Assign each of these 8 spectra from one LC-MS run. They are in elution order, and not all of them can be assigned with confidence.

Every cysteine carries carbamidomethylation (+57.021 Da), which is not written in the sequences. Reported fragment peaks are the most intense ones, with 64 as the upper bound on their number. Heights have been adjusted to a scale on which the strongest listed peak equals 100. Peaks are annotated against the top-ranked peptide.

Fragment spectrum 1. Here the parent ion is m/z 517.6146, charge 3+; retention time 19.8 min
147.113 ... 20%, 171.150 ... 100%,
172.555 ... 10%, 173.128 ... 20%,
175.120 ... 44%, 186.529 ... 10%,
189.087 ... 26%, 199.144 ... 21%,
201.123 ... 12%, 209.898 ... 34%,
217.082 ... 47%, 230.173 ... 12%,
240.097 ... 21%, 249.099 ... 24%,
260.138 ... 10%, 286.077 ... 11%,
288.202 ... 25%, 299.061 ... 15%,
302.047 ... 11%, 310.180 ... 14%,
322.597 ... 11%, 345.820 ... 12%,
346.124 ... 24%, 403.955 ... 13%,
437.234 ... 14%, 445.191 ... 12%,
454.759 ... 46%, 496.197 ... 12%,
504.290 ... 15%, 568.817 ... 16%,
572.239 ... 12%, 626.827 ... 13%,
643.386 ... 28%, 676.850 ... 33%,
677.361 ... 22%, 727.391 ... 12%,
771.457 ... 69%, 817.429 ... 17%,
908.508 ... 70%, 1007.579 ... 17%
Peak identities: 175.12 is y1 | 288.20 is y2 | 643.39 is y5 | 771.46 is y6 | 908.51 is y7 | 454.76 is y7 2+ | 1007.58 is y8 | 504.29 is y8 2+ | 568.82 is y9 2+ | 676.85 is y11 2+ | 199.14 is b2 | 171.15 is a2 | 173.13 is int VT-CO | 189.09 is int TD-CO | 201.12 is int VT | 217.08 is int TD | 346.12 is int TDE | 445.19 is int VTDE
Proposed sequence: VVTDEVHQNQILR (very strong, 99%)
Modified residues: none; Theoretical neutral mass: 1549.8213 Da; Intensity explained: 65%; From protein: Protein CFAP144P1 (CFAP144P1, Q6ZVS7)

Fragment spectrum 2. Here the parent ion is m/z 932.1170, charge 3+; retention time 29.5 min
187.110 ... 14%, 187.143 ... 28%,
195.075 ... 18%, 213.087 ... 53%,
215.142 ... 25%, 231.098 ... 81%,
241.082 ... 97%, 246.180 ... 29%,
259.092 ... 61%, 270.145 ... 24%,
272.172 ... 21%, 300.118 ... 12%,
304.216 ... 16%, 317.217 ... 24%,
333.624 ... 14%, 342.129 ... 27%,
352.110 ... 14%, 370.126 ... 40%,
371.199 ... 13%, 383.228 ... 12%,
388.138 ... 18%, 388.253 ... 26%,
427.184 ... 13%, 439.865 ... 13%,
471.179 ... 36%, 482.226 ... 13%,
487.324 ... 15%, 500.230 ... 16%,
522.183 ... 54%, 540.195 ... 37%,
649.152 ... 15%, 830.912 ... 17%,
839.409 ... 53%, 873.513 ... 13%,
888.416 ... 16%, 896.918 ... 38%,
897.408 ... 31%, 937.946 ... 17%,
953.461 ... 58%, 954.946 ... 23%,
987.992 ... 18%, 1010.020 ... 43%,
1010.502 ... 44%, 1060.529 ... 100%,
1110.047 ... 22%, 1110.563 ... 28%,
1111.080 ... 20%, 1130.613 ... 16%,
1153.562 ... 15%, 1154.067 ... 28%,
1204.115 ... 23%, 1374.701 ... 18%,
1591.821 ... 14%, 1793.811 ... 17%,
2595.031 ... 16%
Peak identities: 246.18 is y2 | 317.22 is y3 | 388.25 is y4 | 487.32 is y5 | 873.51 is y8 | 1374.70 is y12 | 839.41 is y15 2+ | 953.46 is y17 2+ | 1010.02 is y18 2+ | 1060.53 is y19 2+ | 1110.05 is y20 2+ | 1153.56 is y21 2+ | 1204.12 is y22 2+ | 259.09 is b2 | 388.14 is b3 | 896.92 is b16 2+ | 830.91 is y15-NH3 2+ | 888.42 is y16-NH3 2+ | 241.08 is b2-H2O | 370.13 is b3-H2O | 471.18 is b4-H2O | 231.10 is a2 | 1154.07 is y21 2+ 13C
Proposed sequence: EEETSVTILDSSEEDKEKEEVAAVK (very strong, 99%)
Modified residues: none; Theoretical neutral mass: 2793.3291 Da; Intensity explained: 56%; From protein: Sperm surface protein Sp17 (SPA17, Q15506)

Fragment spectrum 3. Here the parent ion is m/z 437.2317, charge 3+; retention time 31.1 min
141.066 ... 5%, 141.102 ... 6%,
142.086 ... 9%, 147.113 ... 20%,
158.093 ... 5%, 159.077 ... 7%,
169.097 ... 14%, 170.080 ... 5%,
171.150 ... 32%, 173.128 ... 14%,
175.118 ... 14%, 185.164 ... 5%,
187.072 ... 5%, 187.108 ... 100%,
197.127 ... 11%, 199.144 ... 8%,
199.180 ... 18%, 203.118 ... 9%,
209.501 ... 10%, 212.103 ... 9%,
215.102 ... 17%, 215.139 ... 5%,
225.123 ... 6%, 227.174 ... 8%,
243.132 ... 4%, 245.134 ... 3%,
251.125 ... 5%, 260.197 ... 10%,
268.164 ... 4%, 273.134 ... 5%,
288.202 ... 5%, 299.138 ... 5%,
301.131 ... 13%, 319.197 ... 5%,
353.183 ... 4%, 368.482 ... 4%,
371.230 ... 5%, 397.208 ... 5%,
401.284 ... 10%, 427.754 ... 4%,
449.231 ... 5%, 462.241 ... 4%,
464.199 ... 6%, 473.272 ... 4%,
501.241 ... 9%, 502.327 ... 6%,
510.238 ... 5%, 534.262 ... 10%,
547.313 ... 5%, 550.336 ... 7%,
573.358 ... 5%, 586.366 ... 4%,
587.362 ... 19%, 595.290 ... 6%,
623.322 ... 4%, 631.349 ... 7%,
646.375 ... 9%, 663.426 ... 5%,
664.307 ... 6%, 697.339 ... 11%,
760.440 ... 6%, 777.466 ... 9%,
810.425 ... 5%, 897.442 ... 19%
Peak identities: 147.11 is y1 | 397.21 is y3 | 534.26 is y4 | 697.34 is y5 | 810.43 is y6 | 897.44 is y7 | 449.23 is y7 2+ | 215.10 is b2 | 187.11 is a2
Proposed sequence: DVVVSLYHYSK (very strong, 99%)
Modified residues: none; Theoretical neutral mass: 1308.6714 Da; Intensity explained: 32%; From protein: Sulfotransferase 2B1 (SULT2B1, O00204)

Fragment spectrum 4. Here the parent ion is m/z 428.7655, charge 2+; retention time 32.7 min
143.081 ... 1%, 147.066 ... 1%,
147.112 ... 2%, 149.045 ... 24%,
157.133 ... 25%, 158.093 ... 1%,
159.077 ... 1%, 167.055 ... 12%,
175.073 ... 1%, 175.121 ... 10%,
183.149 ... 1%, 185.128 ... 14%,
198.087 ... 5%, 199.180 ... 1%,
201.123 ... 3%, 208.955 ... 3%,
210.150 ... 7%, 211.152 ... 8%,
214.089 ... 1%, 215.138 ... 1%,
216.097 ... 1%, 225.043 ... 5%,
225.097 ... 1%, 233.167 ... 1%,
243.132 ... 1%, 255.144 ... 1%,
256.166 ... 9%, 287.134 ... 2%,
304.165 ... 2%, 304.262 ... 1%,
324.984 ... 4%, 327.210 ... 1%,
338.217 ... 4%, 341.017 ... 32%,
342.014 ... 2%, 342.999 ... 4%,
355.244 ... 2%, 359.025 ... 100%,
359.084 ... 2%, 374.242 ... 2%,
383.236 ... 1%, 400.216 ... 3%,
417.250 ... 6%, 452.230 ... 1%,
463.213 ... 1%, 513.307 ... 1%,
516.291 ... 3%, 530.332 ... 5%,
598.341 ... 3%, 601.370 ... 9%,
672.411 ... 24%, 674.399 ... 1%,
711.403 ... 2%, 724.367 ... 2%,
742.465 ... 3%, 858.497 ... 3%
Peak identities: 175.12 is y1 | 304.17 is y2 | 417.25 is y3 | 530.33 is y4 | 601.37 is y5 | 672.41 is y6 | 185.13 is b2 | 256.17 is b3 | 327.21 is b4 | 158.09 is y1-NH3 | 287.13 is y2-NH3 | 400.22 is y3-NH3 | 513.31 is y4-NH3 | 157.13 is a2
Proposed sequence: ALAAILER (very strong, 99%)
Modified residues: none; Theoretical neutral mass: 855.5178 Da; Intensity explained: 30%; From protein: Transmembrane protein 53 (TMEM53, Q6P2H8)

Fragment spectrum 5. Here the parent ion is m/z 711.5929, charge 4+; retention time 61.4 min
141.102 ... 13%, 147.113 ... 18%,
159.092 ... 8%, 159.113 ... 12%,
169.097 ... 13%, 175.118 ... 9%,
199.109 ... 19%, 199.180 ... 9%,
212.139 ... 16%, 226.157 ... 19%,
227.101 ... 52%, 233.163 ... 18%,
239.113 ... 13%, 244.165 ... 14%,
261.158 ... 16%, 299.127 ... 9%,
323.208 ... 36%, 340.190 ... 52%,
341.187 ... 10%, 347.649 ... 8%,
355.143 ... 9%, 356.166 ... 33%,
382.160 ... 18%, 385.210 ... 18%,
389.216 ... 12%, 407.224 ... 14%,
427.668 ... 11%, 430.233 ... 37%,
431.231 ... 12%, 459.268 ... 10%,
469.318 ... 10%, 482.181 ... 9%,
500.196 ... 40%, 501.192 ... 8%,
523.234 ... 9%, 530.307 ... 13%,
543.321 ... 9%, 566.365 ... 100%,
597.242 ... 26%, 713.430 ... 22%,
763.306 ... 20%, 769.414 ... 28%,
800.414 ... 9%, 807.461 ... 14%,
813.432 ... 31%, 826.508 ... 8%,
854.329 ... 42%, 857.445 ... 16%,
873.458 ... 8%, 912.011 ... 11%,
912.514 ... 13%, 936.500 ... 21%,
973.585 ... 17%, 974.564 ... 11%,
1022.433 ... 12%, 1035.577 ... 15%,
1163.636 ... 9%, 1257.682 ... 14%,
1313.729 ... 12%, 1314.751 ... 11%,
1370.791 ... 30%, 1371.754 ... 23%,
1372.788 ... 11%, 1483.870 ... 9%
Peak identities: 147.11 is y1 | 430.23 is y4 | 543.32 is y5 | 769.41 is y7 | 385.21 is y7 2+ | 199.11 is b2
Proposed sequence: TPHCFLTDQGAAQFAAAMGVPEIPGEK (weak, 60%)
Probable co-eluting peptide: THTCPPCPAPELLGGPSVFLFPPKPK/4 at m/z 711.87, with 239.11 is b2 | 244.17 is y2 | 469.32 is y4 | 500.20 is b4 | 854.33 is b7 | 1370.79 is y13 | 1483.87 is y14

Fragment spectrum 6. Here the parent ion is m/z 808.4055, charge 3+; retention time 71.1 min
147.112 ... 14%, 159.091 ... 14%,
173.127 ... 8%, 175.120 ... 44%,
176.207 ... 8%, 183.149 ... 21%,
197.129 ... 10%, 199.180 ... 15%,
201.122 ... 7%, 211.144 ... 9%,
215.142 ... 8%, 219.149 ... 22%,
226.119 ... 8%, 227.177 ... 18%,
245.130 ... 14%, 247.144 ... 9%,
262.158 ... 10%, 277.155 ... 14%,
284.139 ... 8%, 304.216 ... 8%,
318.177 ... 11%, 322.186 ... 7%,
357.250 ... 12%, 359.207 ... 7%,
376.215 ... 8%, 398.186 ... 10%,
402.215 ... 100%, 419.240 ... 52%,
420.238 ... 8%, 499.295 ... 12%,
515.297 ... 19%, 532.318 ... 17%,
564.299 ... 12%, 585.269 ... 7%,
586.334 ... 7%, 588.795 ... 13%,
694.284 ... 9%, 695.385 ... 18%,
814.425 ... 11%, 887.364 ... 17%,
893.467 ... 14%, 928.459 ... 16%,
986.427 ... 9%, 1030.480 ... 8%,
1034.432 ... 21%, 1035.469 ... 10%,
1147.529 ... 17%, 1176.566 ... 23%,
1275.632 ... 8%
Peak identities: 175.12 is y1 | 499.30 is y4 | 586.33 is y5 | 814.43 is y7 | 928.46 is y8 | 1275.63 is y11 | 247.14 is b2 | 318.18 is b3 | 532.32 is b5 | 219.15 is a2
Proposed sequence: FVALTIDDICFSLNNNSPNIR (strong, 90%)
Modified residues: only the fixed ones; Theoretical neutral mass: 2422.1951 Da; Intensity explained: 21%; From protein: Tektin-1 (TEKT1, Q969V4)

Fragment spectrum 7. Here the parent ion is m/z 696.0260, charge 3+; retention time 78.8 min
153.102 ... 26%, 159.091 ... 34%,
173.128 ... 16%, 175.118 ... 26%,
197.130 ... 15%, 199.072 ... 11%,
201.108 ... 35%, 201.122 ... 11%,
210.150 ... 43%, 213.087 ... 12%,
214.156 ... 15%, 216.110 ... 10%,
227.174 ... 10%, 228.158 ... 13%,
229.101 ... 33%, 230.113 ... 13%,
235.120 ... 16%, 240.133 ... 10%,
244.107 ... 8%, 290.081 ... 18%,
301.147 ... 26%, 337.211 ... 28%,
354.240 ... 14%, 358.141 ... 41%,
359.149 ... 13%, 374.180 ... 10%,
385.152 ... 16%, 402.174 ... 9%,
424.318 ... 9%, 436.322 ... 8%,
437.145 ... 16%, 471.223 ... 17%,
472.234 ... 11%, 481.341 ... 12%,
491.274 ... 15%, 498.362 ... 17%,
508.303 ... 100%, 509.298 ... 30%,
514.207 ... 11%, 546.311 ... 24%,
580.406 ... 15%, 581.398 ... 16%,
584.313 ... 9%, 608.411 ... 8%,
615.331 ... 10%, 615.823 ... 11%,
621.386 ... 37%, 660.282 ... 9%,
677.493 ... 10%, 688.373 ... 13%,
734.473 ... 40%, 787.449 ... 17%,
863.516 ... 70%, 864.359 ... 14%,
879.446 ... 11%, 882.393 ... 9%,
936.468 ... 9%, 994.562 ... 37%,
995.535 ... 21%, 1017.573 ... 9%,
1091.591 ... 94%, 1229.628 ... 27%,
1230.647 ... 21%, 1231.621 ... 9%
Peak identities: 175.12 is y1 | 508.30 is y4 | 621.39 is y5 | 734.47 is y6 | 863.52 is y7 | 994.56 is y8 | 1091.59 is y9 | 546.31 is y9 2+ | 402.17 is b3 | 882.39 is b7 | 491.27 is y4-NH3 | 385.15 is b3-NH3 | 514.21 is b4-NH3 | 660.28 is b5-H2O | 864.36 is b7-H2O | 214.16 is a2 | 374.18 is a3 | 201.11 is int PM-CO | 229.10 is int PM | 235.12 is int PH | 290.08 is int CE | 584.31 is int PMEIL
Proposed sequence: QLCEFFGIPMEILPHVR (very strong, 99%)
Modified residues: only the fixed ones; Theoretical neutral mass: 2085.0540 Da; Intensity explained: 49%; From protein: Glycerol kinase 3 (GK3, Q14409)

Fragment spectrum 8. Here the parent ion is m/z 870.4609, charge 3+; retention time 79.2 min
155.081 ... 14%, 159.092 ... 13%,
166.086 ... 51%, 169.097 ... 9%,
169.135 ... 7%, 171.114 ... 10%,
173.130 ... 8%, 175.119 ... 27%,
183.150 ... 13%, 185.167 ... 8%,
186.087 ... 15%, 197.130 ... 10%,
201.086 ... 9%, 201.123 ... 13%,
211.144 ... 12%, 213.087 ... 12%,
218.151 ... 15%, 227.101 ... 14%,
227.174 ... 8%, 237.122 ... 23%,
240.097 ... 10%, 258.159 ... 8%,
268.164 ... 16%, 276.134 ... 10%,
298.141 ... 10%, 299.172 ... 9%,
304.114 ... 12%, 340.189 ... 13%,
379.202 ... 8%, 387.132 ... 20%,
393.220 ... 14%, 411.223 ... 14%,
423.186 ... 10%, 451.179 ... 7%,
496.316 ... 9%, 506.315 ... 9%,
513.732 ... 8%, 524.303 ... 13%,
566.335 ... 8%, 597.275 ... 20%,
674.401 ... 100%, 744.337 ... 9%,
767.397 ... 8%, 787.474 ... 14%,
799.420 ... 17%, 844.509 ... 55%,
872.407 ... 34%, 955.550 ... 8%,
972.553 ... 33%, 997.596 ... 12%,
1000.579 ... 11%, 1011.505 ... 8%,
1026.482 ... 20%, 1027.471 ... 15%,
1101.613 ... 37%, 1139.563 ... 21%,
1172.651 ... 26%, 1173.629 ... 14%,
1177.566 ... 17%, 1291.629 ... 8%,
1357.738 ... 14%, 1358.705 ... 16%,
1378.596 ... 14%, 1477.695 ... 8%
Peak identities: 175.12 is y1 | 393.22 is y3 | 506.32 is y4 | 674.40 is y6 | 787.47 is y7 | 844.51 is y8 | 972.55 is y9 | 1101.61 is y10 | 1172.65 is y11 | 1357.74 is y13 | 387.13 is b3 | 597.28 is b5 | 744.34 is b6 | 872.41 is b7 | 1026.48 is b9 | 1139.56 is b10 | 955.55 is y9-NH3 | 1291.63 is b12-H2O | 155.08 is int PG | 169.10 is int PA | 171.11 is int GL | 183.15 is int PI-CO | 186.09 is int GQ | 211.14 is int PI | 276.13 is int FQ | 299.17 is int LGQ | 340.19 is int EPI | 566.34 is int PGLLGQ
Proposed sequence: CPEPIFQPGLLGQAEQGLPALAFR (very strong, 99%)
Modified residues: only the fixed ones; Theoretical neutral mass: 2608.3472 Da; Intensity explained: 56%; From protein: Actin-like protein 10 (ACTL10, Q5JWF8)

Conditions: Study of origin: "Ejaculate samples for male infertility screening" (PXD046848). The sample under study is from Homo sapiens. The study compares the proteome of whole ejaculate with the proteomes of seminal plasma and spermatozoa separated from the same ejaculate. The aim is to judge whether ejaculate can serve as a simple specimen for protein markers of male fertility. Semen came from three healthy normozoospermic fertile donors; each fraction was measured by label-free shotgun proteomics with technical replicate injections. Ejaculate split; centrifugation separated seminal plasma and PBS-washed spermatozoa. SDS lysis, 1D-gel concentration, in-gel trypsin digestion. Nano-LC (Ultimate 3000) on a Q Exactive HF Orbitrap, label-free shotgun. Experimental condition: material: spermatozoa; clinical group: healthy normozoospermic fertile. Digestion of the proteins employed trypsin. These spectra were measured on Q Exactive HF.